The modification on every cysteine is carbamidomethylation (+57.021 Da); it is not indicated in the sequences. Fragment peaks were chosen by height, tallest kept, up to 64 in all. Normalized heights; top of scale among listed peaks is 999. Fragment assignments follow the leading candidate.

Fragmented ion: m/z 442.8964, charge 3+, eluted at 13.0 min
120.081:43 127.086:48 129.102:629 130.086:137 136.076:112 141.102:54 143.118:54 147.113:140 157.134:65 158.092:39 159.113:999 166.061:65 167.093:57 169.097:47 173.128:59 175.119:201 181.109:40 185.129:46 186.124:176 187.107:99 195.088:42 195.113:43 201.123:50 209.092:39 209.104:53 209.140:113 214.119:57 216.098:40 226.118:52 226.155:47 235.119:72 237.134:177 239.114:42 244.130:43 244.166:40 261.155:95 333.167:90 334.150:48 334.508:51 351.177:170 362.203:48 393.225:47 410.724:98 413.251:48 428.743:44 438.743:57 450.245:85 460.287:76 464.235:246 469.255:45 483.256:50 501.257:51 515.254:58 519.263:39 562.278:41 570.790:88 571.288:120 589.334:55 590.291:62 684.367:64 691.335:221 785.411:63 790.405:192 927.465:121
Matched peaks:
| m/z | ion |
|---|---|
| 147.113 | y1 |
| 261.155 | y2 |
| 362.203 | y3 |
| 590.291 | y5 |
| 691.335 | y6 |
| 790.405 | y7 |
| 927.465 | y8 |
| 464.235 | y8²⁺ |
| 570.790 | y10²⁺ |
| 187.107 | b2 |
| 129.102 | y1-H2O |
| 130.086 | y1-NH3 |
| 244.130 | y2-NH3 |
| 562.278 | y10-NH3²⁺ |
| 169.097 | b2-H2O |
| 519.263 | b5-H2O |
| 159.113 | a2 |
| 173.128 | int VT-CO |
| 186.124 | int VN-CO |
| 201.123 | int VT |
| 209.140 | int VH-CO |
| 214.119 | int VN |
| 216.098 | int TN |
| 237.134 | int VH |
| 351.177 | int NVH |
| 450.245 | int VNVH |
| 571.288 | y10²⁺ M+1 |
Likeliest peptide: SVNVHVTNNTNK
Estimated probability: 99%
Modifications: none | Formula: C54H91N19O20 | Precursor error: -1.1 ppm | Explained intensity: 66%

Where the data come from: Sample species: Homo sapiens. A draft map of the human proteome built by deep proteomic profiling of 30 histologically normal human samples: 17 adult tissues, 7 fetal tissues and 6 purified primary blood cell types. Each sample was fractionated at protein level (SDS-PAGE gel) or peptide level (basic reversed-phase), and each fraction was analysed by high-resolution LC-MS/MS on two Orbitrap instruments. Acquired with HCD fragmentation.